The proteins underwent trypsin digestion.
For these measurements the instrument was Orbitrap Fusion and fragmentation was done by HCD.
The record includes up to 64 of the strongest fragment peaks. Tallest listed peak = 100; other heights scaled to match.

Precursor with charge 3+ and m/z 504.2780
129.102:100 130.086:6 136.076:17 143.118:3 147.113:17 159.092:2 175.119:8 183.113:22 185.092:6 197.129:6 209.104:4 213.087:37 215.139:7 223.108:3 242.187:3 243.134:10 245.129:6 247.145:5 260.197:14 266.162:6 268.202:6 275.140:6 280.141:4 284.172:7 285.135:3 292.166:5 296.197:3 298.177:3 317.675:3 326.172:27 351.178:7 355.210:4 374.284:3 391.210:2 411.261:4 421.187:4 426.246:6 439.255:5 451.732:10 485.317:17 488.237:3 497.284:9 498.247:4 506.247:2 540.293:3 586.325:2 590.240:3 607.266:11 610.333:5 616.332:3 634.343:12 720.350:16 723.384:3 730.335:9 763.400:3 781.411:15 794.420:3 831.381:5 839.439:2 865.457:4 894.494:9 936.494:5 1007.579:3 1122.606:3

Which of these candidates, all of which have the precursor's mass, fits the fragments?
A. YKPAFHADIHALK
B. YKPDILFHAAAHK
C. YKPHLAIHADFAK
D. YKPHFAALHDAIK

Which one? B, YKPDILFHAAAHK. In terms of matched b and y ions, the counts are 5 for A, 14 for B, 5 for C and 5 for D.

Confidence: 99%
What each peak is:
  129.102 y1-H2O
  130.086 y1-NH3
  136.076 Imm-Y
  147.113 y1
  266.162 y2-H2O
  275.140 b2-NH3
  280.141 internal HAA
  284.172 y2
  292.166 b2
  317.675 y6++
  326.172 internal PDI
  351.178 internal HAAA
  355.210 y3
  391.210 y7++
  426.246 y4
  439.255 internal PDIL
  497.284 y5
  586.325 internal PDILF
  610.333 y11++
  634.343 y6
  723.384 internal PDILFH
  781.411 y7
  894.494 y8
  1007.579 y9
  1122.606 y10